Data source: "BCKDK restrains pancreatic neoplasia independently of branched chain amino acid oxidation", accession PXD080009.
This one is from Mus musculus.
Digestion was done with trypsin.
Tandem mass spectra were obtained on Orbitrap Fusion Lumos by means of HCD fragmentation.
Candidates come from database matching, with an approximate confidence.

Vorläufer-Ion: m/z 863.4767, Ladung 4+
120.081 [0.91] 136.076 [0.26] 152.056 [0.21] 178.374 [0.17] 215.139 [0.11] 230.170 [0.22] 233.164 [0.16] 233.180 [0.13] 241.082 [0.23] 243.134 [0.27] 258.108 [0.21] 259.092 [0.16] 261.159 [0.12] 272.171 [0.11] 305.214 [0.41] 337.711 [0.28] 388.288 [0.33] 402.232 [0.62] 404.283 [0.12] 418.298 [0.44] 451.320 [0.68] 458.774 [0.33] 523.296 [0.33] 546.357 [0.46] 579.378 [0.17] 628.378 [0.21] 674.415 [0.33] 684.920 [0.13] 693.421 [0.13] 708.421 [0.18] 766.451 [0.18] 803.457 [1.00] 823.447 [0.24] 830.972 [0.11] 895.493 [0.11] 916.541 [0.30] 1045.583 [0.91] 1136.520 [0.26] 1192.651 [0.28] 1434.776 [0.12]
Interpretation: [TMTpro]-LQQELEFLEVQEEYIK[TMTpro]DEQK[TMTpro]
ID confidence: 99%
Runners-up: -
Mods: a TMTpro tag on the N-terminus, a TMTpro tag on K16 and a TMTpro tag on K20
Calculated monoisotopic mass: 3449.8752 Da
Explained intensity: 73%
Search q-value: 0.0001
Organism: Mus musculus
Fragment matches:
F immonium 120.081
Y immonium 136.076
int(EL-CO) 215.139
int(FL-CO) 233.164
int(EE-H2O) 241.082
int(EL) 243.134
int(QE) 258.108
int(EE) 259.092
int(FL) 261.159
cleaved tag 305.214
b1 418.298
y1 451.320
b2 546.357
y2 579.378
y5++ 628.378
b3 674.415
y6++ 684.920
y3 708.421
y7++ 766.451
b4 803.457
y4 823.447
y8++ 830.972
y9++ 895.493
b5 916.541
b6 1045.583
b7 1192.651
b9 1434.776